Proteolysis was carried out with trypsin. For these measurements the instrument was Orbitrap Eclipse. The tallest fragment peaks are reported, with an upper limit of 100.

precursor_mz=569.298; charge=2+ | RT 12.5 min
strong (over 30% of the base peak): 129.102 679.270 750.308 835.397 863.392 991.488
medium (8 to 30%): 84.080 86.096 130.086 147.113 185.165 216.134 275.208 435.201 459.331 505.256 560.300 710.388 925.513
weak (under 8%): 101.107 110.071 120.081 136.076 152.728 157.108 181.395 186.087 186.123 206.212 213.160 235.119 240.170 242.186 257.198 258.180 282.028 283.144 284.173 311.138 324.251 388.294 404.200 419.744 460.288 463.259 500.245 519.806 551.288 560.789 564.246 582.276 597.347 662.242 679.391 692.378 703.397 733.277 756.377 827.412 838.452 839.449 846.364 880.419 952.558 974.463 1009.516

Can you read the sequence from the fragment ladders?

Precursor (2+) at m/z 569.298: neutral mass 1136.581 Da.

From a start of water plus a proton (19.018), the y ions read from the C-terminal end:
y1 147.113: +128.095 = K
y2 275.208: +128.095 = K
y3 388.294: +113.086 = L/I
y4 459.331: +71.037 = A
y6 703.397: +244.066 = a gap that could be D + E
The whole peptide (MH+) lies 434.19 above the last y ion, matching unidentified residues

The b series goes from the N-terminus, and its starting value is a proton (1.007):
b 435.201: +434.194 = unidentified residues
b 564.246: +129.045 = E
b 679.270: +115.024 = D
b 750.308: +71.038 = A
b 863.392: +113.084 = L/I
b 991.488: +128.096 = K
Beyond the last b ion, up to the whole peptide (MH+, less water): 128.09 = K

Together the steps give {434.194}EDALKK, with each open stretch written as its mass. L stands for leucine or isoleucine, which have the same mass.

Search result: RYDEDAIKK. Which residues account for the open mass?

Gap 434.194 -> RYD (434.191)
Its calculated mass is 1136.583 Da, and the precursor gives 1136.581.

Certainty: confident, 99%
Peak labels:
Imm-K-NH3: 84.080
Imm-L/I: 86.096
Imm-K: 101.107
y(1)-H2O: 129.102
y(1)-NH3: 130.086
Imm-Y: 136.076
y(1): 147.113
internal IK: 242.186
y(2)-H2O: 257.198
y(2)-NH3: 258.180
y(2): 275.208
y(3): 388.294
b(3): 435.201
y(4): 459.331
p-H2O^2+: 560.300
p-NH3^2+: 560.789
b(4): 564.246
b(5)-NH3: 662.242
b(5): 679.270
y(6): 703.397
b(6)-NH3: 733.277
b(6): 750.308
a(7): 835.397
b(7)-NH3: 846.364
b(7): 863.392
b(8)-NH3: 974.463
b(8): 991.488